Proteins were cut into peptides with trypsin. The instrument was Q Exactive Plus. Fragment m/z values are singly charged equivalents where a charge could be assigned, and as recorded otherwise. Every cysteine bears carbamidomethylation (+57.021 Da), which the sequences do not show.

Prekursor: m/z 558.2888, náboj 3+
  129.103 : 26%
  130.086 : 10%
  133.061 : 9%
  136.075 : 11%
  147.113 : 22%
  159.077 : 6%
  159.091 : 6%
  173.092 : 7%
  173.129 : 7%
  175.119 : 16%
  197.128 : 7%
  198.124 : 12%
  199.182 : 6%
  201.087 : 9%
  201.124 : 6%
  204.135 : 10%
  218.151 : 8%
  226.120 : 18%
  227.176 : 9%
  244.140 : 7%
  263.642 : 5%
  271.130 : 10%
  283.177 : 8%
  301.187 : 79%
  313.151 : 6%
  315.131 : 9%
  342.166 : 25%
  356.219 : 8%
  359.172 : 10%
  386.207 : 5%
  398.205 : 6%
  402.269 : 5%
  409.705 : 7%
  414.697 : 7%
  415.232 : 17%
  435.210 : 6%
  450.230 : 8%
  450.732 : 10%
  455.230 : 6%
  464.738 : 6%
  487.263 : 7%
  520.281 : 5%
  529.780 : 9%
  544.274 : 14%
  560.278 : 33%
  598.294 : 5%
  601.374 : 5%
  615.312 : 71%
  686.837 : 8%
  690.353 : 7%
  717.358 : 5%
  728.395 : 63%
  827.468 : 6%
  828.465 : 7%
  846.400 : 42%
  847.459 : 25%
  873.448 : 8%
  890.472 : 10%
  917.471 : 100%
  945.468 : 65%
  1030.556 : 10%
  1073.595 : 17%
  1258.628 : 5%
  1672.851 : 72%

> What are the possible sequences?
SRDKTEEVIAENPGK
Est. probability: 0.99

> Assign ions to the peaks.
917.471 → a8
301.187 → y3
1672.851 → prec
615.312 → y6
945.468 → b8
728.395 → y7
846.400 → b7
129.103 → y1-H2O
147.113 → y1
415.232 → y4
544.274 → y5
204.135 → y2
130.086 → y1-NH3
359.172 → b3
315.131 → int. AEN
529.780 → b9^2
201.087 → int. AE
686.837 → b12^2
283.177 → y3-H2O
244.140 → b2
173.092 → int. AE-CO
414.697 → b7-H2O^2
828.465 → y8 13C
487.263 → b4
827.468 → y8
398.205 → y4-NH3
717.358 → b6
1258.628 → b11
598.294 → y6-NH3

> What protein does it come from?
6-phosphogluconate dehydrogenase, decarboxylating (DP202_25865, A0A330G227), residues 35 to 49 (not unique: other genes encoding it, 4).

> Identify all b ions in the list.
b2, b3, b4, b6, b7, b8, b9, b11 and b12.

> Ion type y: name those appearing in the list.
y1, y2, y3, y4, y5, y6, y7 and y8.